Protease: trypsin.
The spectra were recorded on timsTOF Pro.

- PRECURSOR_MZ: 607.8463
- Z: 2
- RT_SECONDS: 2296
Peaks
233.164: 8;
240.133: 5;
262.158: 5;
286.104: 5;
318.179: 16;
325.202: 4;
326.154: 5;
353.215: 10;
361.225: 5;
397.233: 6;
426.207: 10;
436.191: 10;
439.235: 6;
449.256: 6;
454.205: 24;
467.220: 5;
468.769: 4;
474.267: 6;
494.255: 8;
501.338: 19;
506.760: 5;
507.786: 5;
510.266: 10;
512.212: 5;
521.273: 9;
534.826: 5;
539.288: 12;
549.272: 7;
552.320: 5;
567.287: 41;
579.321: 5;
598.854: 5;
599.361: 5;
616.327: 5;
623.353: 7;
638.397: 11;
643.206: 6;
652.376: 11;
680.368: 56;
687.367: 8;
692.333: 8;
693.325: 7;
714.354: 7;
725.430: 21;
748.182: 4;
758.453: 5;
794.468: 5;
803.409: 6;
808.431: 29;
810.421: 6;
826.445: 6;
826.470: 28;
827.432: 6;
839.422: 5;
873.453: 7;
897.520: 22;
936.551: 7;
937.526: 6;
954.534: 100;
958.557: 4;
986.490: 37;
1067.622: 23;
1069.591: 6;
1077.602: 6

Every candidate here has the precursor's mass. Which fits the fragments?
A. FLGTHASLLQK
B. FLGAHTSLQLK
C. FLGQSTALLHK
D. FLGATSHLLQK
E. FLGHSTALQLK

Choice D (FLGATSHLLQK). The b and y ion matches total 8 for A, 9 for B, 5 for C, 11 for D and 8 for E.

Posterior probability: 99%
Fragment matches: 954.534 = y9 | 826.470 = y7 | 1067.622 = y10 | 897.520 = y8 | 725.430 = y6 | 501.338 = y4 | 318.179 = b3 | 638.397 = y5 | 233.164 = a2 | 714.354 = b7 | 827.432 = b8 | 449.256 = y8++ | 937.526 = y9-NH3 | 599.361 = prec-H2O++ 13C | 598.854 = prec-H2O++ | 468.769 = y9-H2O++